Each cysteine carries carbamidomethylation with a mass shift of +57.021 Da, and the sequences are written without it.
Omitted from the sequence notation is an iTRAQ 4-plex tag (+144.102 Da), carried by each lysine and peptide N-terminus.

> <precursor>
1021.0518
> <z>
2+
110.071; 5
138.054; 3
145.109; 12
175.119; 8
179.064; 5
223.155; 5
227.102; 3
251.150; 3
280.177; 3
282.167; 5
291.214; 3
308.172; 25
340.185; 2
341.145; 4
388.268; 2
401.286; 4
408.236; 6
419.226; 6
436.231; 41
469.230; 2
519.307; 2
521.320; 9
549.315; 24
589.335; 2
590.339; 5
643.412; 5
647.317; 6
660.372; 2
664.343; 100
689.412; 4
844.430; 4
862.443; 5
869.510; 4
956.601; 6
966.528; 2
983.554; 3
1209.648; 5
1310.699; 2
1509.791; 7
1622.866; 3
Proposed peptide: HHLGAATPENPEIELLR (prob. 0.99)
Formula: C87[13C]3H145N26[15N]O27
Theoretical neutral mass: 2040.0874 Da
Precursor mass error: +0.8 ppm
Share of listed intensity explained: 22%
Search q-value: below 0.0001
Protein's organism: Mus musculus
Order taken from the database: P8-E9, P11-E12, I13-E14
Fragment ions: 110.071 immonium H, 145.109 whole tag, 175.119 y1, 282.167 b1, 401.286 y3, 419.226 b2, 589.335 b4, 643.412 y5, 660.372 b5, 869.510 y7, 966.528 y8-NH3, 983.554 y8, 1209.648 y10, 1310.699 y11, 1509.791 y14, 1622.866 y15

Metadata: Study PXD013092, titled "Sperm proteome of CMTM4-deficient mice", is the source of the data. Biological source: Mus musculus. The sample: material: sperm; itraq mix: Cmtm4 knockout and wild type. Peptides were generated by digestion with trypsin. Acquisition was done on Q Exactive.